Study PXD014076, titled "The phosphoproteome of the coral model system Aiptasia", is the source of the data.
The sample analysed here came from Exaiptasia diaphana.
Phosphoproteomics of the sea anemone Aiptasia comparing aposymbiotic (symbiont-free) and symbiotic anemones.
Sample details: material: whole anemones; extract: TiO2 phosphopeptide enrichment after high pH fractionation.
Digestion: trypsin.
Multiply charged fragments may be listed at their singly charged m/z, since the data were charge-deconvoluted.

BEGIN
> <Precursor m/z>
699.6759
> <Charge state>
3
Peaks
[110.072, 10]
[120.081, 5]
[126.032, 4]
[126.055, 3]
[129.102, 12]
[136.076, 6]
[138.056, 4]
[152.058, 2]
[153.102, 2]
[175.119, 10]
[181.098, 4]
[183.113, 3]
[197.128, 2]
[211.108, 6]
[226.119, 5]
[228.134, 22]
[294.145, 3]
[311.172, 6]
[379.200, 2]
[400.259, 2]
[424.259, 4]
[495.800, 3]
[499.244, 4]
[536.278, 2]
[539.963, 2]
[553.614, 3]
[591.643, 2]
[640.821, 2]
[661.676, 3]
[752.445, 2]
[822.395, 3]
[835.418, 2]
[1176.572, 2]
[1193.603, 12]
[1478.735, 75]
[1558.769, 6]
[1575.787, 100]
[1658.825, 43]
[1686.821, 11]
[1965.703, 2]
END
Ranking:
- LNIT[Phospho]PPTSPVYGSGGASSRR [probable]
Calculated monoisotopic mass: 2096.0052 Da | Precursor error: +0.3 ppm | Cleavages seen: 7 of 19 | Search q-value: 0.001 | Organism: Exaiptasia diaphana | Neutral mass: 2096.006 Da | Residues the ladder does not order: L1-N2, I3-T4, P6-T7, P9-V10, Y11-R19
Peak labels: y16 1575.787, y15 1478.735, y17-H3PO4 1658.825, b2 228.134, y12 1193.603, y1 175.119, b2-NH3 211.108, y16-NH3 1558.769, immonium Y 136.076, y10^2 499.244, b4-H3PO4 424.259, y12-NH3 1176.572, internal-PV 197.128, y13^2 640.821